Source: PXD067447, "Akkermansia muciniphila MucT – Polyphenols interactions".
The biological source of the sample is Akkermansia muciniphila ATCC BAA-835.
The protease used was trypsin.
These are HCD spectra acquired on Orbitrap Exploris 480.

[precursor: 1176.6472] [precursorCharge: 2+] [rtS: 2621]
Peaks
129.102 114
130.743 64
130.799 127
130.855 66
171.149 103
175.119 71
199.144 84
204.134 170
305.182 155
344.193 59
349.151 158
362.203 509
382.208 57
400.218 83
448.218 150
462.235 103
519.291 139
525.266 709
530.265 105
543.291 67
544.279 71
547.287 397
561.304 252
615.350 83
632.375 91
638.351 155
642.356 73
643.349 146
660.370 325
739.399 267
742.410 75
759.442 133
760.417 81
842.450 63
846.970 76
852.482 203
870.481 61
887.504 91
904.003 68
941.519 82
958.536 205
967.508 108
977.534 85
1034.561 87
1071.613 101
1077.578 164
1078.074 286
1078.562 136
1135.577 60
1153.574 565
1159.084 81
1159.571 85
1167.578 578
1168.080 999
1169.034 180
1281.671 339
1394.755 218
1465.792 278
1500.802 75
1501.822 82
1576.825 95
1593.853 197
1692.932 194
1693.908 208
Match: VVSNFIVQALKGEDITIYGTGK
Est. probability: 0.99
Mods: none
Molecular formula: C107H174N26O33
Theoretical neutral mass: 2351.2737 Da
Matched intensity: 69%
From protein: UDP-glucuronate decarboxylase (Amuc_1726, B2UMI8)
Fragment matches: [(525.266, "y(5)"), (1153.574, "y(11)"), (362.203, "y(4)"), (547.287, "b(5)"), (1281.671, "y(12)"), (660.370, "b(6)"), (1078.074, "y(20)++ 13C"), (1465.792, "y(14)"), (739.399, "y(7)"), (1394.755, "y(13)"), (958.536, "b(9)"), (852.482, "y(8)"), (1593.853, "y(15)"), (1692.932, "y(16)"), (204.134, "y(2)"), (1077.578, "y(20)++"), (349.151, "internal SNF"), (305.182, "y(3)"), (638.351, "y(6)"), (448.218, "internal VSNF"), (643.349, "b(6)-NH3"), (519.291, "a(5)"), (759.442, "b(7)"), (129.102, "y(1)-H2O"), (967.508, "y(9)"), (530.265, "b(5)-NH3"), (171.149, "a(2)"), (462.235, "internal SNFI"), (1071.613, "b(10)"), (1576.825, "y(15)-NH3"), (887.504, "b(8)"), (632.375, "a(6)"), (199.144, "b(2)"), (400.218, "b(4)"), (941.519, "b(9)-NH3"), (846.970, "y(16)++"), (1500.802, "b(14)"), (742.410, "b(7)-NH3"), (642.356, "b(6)-H2O"), (870.481, "b(8)-NH3"), (1135.577, "y(11)-H2O"), (344.193, "y(4)-H2O"), (382.208, "b(4)-H2O")]